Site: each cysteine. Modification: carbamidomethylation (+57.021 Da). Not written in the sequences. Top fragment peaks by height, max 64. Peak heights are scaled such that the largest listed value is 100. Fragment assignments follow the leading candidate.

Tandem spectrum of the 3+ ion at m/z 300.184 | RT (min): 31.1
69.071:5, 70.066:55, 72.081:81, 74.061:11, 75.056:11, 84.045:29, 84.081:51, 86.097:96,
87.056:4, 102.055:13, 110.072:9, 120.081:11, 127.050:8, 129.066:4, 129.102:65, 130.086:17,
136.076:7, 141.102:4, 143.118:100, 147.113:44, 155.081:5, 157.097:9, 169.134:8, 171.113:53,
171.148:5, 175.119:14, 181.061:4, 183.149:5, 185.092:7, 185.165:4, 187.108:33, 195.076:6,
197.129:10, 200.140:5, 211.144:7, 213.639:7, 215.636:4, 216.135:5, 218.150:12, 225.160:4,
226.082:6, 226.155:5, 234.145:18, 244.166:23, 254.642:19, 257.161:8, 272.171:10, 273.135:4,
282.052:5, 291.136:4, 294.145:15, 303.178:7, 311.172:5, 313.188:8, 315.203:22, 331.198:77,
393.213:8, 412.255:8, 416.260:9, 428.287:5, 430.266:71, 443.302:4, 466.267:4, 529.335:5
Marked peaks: 147.113: y_1, 74.061: y_1²⁺, 218.150: y_2, 315.203: y_3, 443.302: y_4, 129.102: y_1-H2O, 130.086: y_1-NH3, 200.140: y_2-H2O, 213.639: y_4-NH3²⁺, 226.082: b_2-H2O, 102.055: a_1, 70.066: immonium P, 72.081: immonium V, 84.045: immonium E-H2O, 84.081: immonium K-NH3, 86.097: immonium L/I, 87.056: immonium N
Shortlist:
  ENIVKPAK	70%
  SKPLAASPK	10%
  anything else	20%
Different peptides fit this precursor.

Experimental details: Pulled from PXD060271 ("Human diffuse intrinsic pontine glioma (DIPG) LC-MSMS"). Sampled organism(s): Homo sapiens. Enzyme used for proteolysis: trypsin. Fragmentation by HCD; spectra measured on Q Exactive HF.